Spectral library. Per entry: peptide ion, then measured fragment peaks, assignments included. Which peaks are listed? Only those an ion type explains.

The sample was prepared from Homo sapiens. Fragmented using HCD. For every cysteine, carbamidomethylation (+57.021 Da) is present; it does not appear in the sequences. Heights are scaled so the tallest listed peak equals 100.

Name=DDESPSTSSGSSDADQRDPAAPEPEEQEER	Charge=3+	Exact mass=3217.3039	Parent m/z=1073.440
Product m/z | int | assignment
175.118 | 4 | y1
203.067 | 5 | a2
217.081 | 8 | ES internal
231.060 | 19 | b2
342.092 | 6 | b3-H2O
360.104 | 19 | b3
429.124 | 7 | b4-H2O
447.135 | 50 | b4
458.702 | 5 | y7++
571.749 | 59 | y9++
607.266 | 20 | y10++
691.313 | 27 | y12++
732.263 | 11 | b7
801.300 | 6 | b8-H2O
819.299 | 9 | b8
826.882 | 7 | y14++
890.904 | 23 | y15++
916.399 | 39 | y7
919.340 | 7 | b18++
948.414 | 9 | y16++
983.945 | 7 | y17++
1003.397 | 33 | b20++
1029.910 | 22 | b21-H2O++
1038.913 | 74 | b21++
1067.437 | 21 | precursor-H2O+++
1084.960 | 19 | y19++
1128.474 | 17 | y20++
1142.502 | 85 | y9
1151.958 | 23 | b23++
1156.999 | 25 | y21++
1200.507 | 49 | b24++
1213.530 | 30 | y10
1244.035 | 28 | y23++
1381.609 | 10 | y12
1386.598 | 100 | y26++
1430.107 | 11 | y27++
Match confidence: very strong, 99%

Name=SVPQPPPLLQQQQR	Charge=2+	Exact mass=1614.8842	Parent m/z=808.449
Product m/z | int | assignment
159.113 | 2 | a2
167.118 | 1 | PP-CO internal
175.119 | 3 | y1
183.150 | 3 | PL-CO internal
195.113 | 3 | PP internal
198.125 | 5 | PQ-CO internal
211.144 | 3 | PL internal
226.119 | 36 | PQ internal
308.198 | 2 | PPL internal
405.250 | 2 | PPPL internal
431.237 | 2 | y3
505.792 | 16 | y8++
518.334 | 2 | PPPLL internal
554.318 | 52 | y9++
559.295 | 5 | y4
602.845 | 100 | y10++
687.355 | 8 | y5
800.439 | 10 | y6
913.524 | 3 | y7
1010.574 | 28 | y8
1107.630 | 16 | y9
1204.683 | 46 | y10
Match confidence: very strong, 99%

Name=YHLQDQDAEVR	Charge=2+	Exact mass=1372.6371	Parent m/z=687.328
Product m/z | int | assignment
110.072 | 18 | imm(H)
136.076 | 3 | imm(Y)
175.120 | 10 | y1
223.157 | 6 | HL-CO internal
242.151 | 1 | LQ internal
251.151 | 9 | HL internal
257.163 | 2 | y2-NH3
273.136 | 16 | a2
274.189 | 33 | y2
301.131 | 100 | b2
396.203 | 6 | b3-H2O
403.232 | 2 | y3
414.216 | 26 | b3
474.270 | 29 | y4
494.237 | 1 | HLQD internal
542.275 | 2 | b4
589.297 | 4 | y5
605.798 | 12 | y10++
657.305 | 3 | b5
699.345 | 3 | y6-H2O
700.328 | 5 | y6-NH3
717.356 | 23 | y6
832.383 | 17 | y7
900.392 | 2 | b7
942.430 | 8 | y8-H2O
943.419 | 14 | y8-NH3
960.444 | 30 | y8
971.419 | 2 | b8
1056.505 | 2 | y9-NH3
1073.528 | 71 | y9
1100.463 | 1 | b9
Match confidence: very strong, 99%

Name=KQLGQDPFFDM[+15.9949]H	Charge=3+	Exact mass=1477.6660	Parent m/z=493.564
Product m/z | int | assignment
110.072 | 18 | imm(H)
120.081 | 61 | b2-H2O++
156.077 | 42 | y1
186.089 | 6 | GQ internal
217.134 | 23 | PF-CO internal
239.114 | 22 | y2-CH4SO
239.150 | 10 | b2-H2O
240.135 | 10 | b2-NH3
244.094 | 6 | QD internal
245.128 | 11 | PF internal
257.162 | 8 | b2
283.108 | 9 | y4++
285.102 | 15 | y2-H2O
299.173 | 8 | QLG internal
301.115 | 6 | GQD internal
303.112 | 34 | y2
354.142 | 8 | y3-CH4SO
370.245 | 19 | b3
373.168 | 11 | y6-CH4SO++
405.167 | 31 | y6++
410.140 | 8 | FDM[+15.9949] internal
414.197 | 10 | LGQD internal
418.139 | 25 | y3
427.271 | 11 | b4
501.209 | 28 | y4-CH4SO
507.225 | 9 | DPFF internal
538.295 | 9 | b5-NH3
547.196 | 5 | y4-H2O
555.329 | 18 | b5
565.208 | 81 | y4
648.278 | 19 | y5-CH4SO
652.342 | 13 | b6-H2O
653.328 | 15 | b6-NH3
670.352 | 100 | b6
712.276 | 35 | y5
745.333 | 12 | y6-CH4SO
767.411 | 7 | b7
809.329 | 25 | y6
914.480 | 8 | b8
Match confidence: very strong, 99%

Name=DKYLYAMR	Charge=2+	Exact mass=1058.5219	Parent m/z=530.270
Product m/z | int | assignment
136.076 | 10 | imm(Y)
158.092 | 3 | y1-NH3
175.091 | 1 | AM-CO internal
175.119 | 15 | y1
203.085 | 2 | AM internal
226.119 | 33 | b2-H2O
227.102 | 5 | b2-NH3
235.107 | 2 | YA internal
244.129 | 17 | b2
249.160 | 7 | YL-CO internal
277.155 | 7 | YL internal
289.133 | 8 | y2-NH3
306.159 | 3 | y2
348.192 | 4 | LYA internal
360.170 | 6 | y3-NH3
377.196 | 13 | y3
379.197 | 4 | a3
389.181 | 13 | b3-H2O
405.250 | 1 | KYL internal
407.192 | 17 | b3
440.218 | 3 | YLY internal
464.242 | 1 | y7-NH3++
472.755 | 4 | y7++
492.282 | 2 | a4
511.256 | 2 | YLYA internal
520.277 | 4 | b4
523.233 | 5 | y4-NH3
540.260 | 49 | y4
636.317 | 2 | y5-NH3
653.343 | 74 | y5
799.380 | 3 | y6-NH3
816.407 | 100 | y6
Match confidence: very strong, 99%